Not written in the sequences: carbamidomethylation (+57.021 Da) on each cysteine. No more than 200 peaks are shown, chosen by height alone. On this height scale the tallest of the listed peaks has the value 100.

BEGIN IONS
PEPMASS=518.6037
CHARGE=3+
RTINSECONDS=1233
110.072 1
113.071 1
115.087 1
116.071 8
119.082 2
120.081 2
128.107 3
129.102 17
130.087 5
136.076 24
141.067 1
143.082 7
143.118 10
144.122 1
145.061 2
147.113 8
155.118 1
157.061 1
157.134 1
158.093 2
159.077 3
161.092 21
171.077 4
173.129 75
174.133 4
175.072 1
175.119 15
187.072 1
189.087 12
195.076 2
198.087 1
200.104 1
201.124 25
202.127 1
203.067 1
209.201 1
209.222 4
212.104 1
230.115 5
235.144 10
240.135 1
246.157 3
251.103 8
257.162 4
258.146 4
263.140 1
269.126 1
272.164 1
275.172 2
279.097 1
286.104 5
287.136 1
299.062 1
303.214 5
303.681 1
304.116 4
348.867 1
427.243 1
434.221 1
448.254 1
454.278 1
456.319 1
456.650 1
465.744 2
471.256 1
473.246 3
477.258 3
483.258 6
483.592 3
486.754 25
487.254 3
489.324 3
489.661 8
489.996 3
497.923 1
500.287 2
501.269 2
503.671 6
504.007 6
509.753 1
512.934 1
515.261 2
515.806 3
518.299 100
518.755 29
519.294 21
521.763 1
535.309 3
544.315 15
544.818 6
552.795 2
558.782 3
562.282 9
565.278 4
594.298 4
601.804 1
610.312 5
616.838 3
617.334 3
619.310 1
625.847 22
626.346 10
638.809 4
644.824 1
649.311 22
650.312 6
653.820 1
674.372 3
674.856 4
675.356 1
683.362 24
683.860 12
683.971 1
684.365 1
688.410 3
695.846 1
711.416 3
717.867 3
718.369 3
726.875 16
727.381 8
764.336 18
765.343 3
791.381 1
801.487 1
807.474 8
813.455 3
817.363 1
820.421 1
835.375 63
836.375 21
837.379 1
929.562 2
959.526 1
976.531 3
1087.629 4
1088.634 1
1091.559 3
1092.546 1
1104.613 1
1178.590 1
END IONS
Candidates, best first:
- TSDYGTQLREKQK - firm
Molecular formula: C65H108N20O24
Theoretical neutral mass: 1552.7845 Da
Precursor mass error: +3.0 ppm
Share of listed intensity explained: 28%
Bonds covered: 10 of 12
Observed mass: 1552.789 Da
Order taken from the database: R9-K11
Assignments:
147.113,y1
275.172,y2
688.410,y5
801.487,y6
929.562,y7
515.806,y8 2+
1087.629,y9
544.315,y9 2+
625.847,y10 2+
683.362,y11 2+
726.875,y12 2+
189.087,b2
304.116,b3
129.102,y1-H2O
130.087,y1-NH3
257.162,y2-H2O
258.146,y2-NH3
535.309,y9-H2O 2+
616.838,y10-H2O 2+
617.334,y10-NH3 2+
717.867,y12-H2O 2+
718.369,y12-NH3 2+
171.077,b2-H2O
286.104,b3-H2O
161.092,a2
269.126,int. GTQ-H2O
287.136,int. GTQ
136.076,imm. Y
544.818,y9 2+ 13C
626.346,y10 2+ 13C
683.860,y11 2+ 13C
684.365,y11 2+ 13C2
727.381,y12 2+ 13C
1088.634,y9 13C

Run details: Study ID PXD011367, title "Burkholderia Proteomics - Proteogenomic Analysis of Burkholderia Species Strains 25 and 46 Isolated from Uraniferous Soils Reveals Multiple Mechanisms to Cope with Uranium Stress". The sample derives from Burkholderia sp. H5.7(2011). Two Burkholderia strains isolated from uranium-contaminated soil were grown in microcosms with or without uranyl nitrate to study how they cope with uranium stress. Cell proteomes from treated and untreated cultures at day 1, the time of maximum uranium depletion, were compared by label-free shotgun proteomics alongside genome sequencing. Sample conditions: strain: SRS-46; genome: SAMN08567954; material: cells; treatment: uranyl nitrate; dose: 1000 µM uranium; time: 1 day; medium: 4 M medium with 0.04% yeast extract. Proteins were digested with trypsin. Instrument | Q Exactive.